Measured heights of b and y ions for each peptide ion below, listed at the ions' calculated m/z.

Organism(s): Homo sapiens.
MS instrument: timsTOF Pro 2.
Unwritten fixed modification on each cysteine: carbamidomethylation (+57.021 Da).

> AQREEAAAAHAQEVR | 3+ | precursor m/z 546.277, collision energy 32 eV
274.187 34 y2
307.648 48 b5^2
343.167 53 b6^2
356.204 26 b3
370.196 31 y6^2
378.685 53 b7^2
403.230 31 y3
405.714 46 y7^2
414.204 31 b8^2
441.233 55 y8^2
449.723 35 b9^2
485.247 19 b4
512.270 80 y10^2
518.252 37 b10^2
531.289 40 y4
553.771 49 b11^2
602.326 100 y5
614.289 61 b5
617.800 24 b12^2
682.321 68 b13^2
685.326 19 b6
719.363 9 y13^2
731.855 34 b14^2
739.385 27 y6
756.363 22 b7
783.393 32 y14^2
810.422 28 y7
827.401 31 b8
881.459 25 y8
898.438 80 b9
952.496 20 y9
1035.497 24 b10

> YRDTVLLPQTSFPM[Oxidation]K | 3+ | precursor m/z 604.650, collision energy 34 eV
320.172 30 b2
391.201 54 y3
435.199 52 b3
476.234 65 y8^2
538.269 51 y4
589.318 50 y10^2
625.301 38 y5
635.315 6 b5
638.852 14 y11^2
726.349 18 y6
748.399 100 b6
833.419 51 b14^2
854.408 40 y7
861.483 45 b7
951.460 50 y8

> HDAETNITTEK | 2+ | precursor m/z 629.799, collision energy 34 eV
253.093 100 b2
324.130 43 b3
478.251 55 y4
554.221 63 b5
591.335 23 y5
668.263 58 b6
781.348 56 b7
806.425 68 y7
882.395 24 b8
935.468 8 y8
983.443 47 b9
1006.505 45 y9
1121.532 57 y10

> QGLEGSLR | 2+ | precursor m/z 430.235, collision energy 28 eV
288.203 76 y2
375.235 63 y3
428.214 66 b4
432.257 68 y4
561.299 100 y5
674.383 32 y6
685.352 39 b7
731.405 46 y7

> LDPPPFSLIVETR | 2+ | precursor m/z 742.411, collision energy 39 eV
817.478 97 y7
964.546 82 y8
1061.599 100 y9
1158.652 69 y10
1255.704 35 y11

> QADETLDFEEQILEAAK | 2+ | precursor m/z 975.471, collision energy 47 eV
418.230 90 y4
444.173 63 b4
531.314 70 y5
545.220 100 b5
644.398 69 y6
658.304 36 b6
772.456 40 y7
773.331 60 b7
901.499 70 y8
920.400 36 b8
1030.542 12 y9
1049.442 55 b9
1177.610 93 y10
1178.485 57 b10
1292.637 53 y11
1405.721 57 y12
1419.627 15 b12
1635.811 45 y14

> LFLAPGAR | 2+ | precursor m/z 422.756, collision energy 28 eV
261.160 38 b2
303.178 42 y3
374.244 11 b3
400.230 100 y4
471.267 60 y5
584.352 40 y6
599.355 11 b6
731.420 41 y7

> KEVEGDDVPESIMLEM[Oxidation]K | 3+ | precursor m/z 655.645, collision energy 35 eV
334.161 53 y5^2
357.213 28 b3
423.191 43 y3
486.256 28 b4
536.275 50 y4
547.267 100 y9^2
658.304 38 b6
667.315 35 y5
773.331 57 b7
780.399 14 y6
836.393 29 b15^2
854.394 36 y15^2
867.431 48 y7
872.400 25 b8
996.474 42 y8
1093.527 92 y9
1098.495 32 b10
1185.527 16 b11
1298.611 21 b12

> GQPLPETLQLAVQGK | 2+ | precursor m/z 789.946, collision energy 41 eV
332.193 94 y3
396.224 76 b4
431.261 60 y4
493.277 32 b5
502.298 96 y5
615.382 86 y6
622.320 76 b6
743.441 70 y7
836.451 64 b8
856.525 30 y8
957.573 32 y9
1086.615 48 y10
1183.668 100 y11
1296.752 42 y12
1393.805 42 y13

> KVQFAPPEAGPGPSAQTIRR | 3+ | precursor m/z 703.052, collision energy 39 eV
356.229 22 b3
464.770 36 y8^2
503.298 50 b4
541.807 41 y10^2
561.801 42 b11^2
570.318 28 y11^2
574.335 18 b5
605.836 42 y12^2
670.357 36 y13^2
682.354 22 b14^2
718.884 30 y14^2
767.410 100 y15^2
802.929 45 y16^2
876.463 60 y17^2
897.483 12 b8
928.532 12 y8
940.492 38 y18^2
968.520 20 b9
990.026 51 y19^2
1025.542 10 b10
1082.607 28 y10
1122.594 13 b11
1139.628 25 y11
1179.616 23 b12

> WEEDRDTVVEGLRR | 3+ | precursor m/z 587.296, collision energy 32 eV
251.166 63 y4^2
316.129 69 b2
365.222 54 y6^2
465.280 100 y8^2
501.326 74 y4
522.793 54 y9^2
600.844 56 y10^2
630.368 39 y5
658.357 53 y11^2
658.791 6 b11^2
716.300 52 b5
722.879 53 y12^2
729.437 53 y6
787.400 59 y13^2
793.384 40 b13^2
828.505 66 y7
831.327 48 b6
1031.443 31 b8
1259.554 45 b10

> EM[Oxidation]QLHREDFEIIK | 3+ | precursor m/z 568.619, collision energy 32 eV
373.281 86 y3
525.285 54 y8^2
593.814 43 y9^2
601.767 36 b9^2
649.392 36 y5
650.356 100 y10^2
666.288 46 b10^2
714.386 42 y11^2
722.830 44 b11^2
764.419 37 y6
893.461 11 y7
1055.458 29 b8
1186.621 34 y9

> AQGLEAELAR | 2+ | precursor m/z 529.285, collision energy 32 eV
246.156 36 y2
257.124 18 b3
359.240 49 y3
488.283 29 y4
499.251 8 b5
559.320 27 y5
688.362 31 y6
801.446 22 y7
858.468 100 y8
986.527 23 y9